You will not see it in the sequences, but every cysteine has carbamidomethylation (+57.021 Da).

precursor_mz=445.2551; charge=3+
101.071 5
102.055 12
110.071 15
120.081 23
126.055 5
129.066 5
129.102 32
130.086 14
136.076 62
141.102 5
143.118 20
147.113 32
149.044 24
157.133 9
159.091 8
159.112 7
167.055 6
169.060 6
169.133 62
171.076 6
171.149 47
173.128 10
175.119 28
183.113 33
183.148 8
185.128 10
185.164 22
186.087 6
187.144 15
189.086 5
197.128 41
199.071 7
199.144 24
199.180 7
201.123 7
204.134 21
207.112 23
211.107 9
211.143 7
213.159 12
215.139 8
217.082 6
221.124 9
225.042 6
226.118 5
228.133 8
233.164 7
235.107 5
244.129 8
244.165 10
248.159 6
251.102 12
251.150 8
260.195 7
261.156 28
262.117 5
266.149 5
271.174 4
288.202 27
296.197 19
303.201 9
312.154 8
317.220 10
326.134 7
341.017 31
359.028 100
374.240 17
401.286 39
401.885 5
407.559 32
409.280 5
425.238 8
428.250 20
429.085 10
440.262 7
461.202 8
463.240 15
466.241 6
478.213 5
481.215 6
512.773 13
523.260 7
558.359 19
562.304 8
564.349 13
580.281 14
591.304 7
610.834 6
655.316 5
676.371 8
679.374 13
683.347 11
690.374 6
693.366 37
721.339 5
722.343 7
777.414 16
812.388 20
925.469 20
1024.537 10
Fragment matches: {"y1 +K": 147.113, "y2 +G": 204.134, "y3 +V": 303.201, "y4 +H": 440.262, "y6 +NE": 683.347, "y7 +E": 812.388, "y8 +L": 925.469, "y8++": 463.240, "y9 +V": 1024.537, "y9++": 512.773, "y10++ +V": 562.304, "y11++ +P": 610.834, "y11+++": 407.559, "b2 +IP": 211.143, "b4 +VV": 409.280, "y1-H2O": 129.102, "y1-NH3": 130.086, "a2": 183.148, "imm E": 102.055, "imm H": 110.071}
Interpretation: IPVVLENEHVGK (0.90)
Calculated monoisotopic mass: 1332.7402 Da
Mass error: +2.5 ppm
Share of listed intensity explained: 20%
Bond coverage: 10 of 11
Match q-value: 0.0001
Residues the ladder does not order: N7-E8

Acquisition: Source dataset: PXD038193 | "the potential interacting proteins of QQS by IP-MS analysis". Species of origin: Arabidopsis thaliana. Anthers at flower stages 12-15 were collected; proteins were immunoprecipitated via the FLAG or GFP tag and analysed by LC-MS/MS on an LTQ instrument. Sample details: material: anthers; time: flower stage 12-15; genotype: QQS overexpression (35S:QQS-GFP); extract: anti-GFP immunoprecipitation. Cleaved with trypsin. The fragmentation method was HCD, and the measurements were made on LTQ.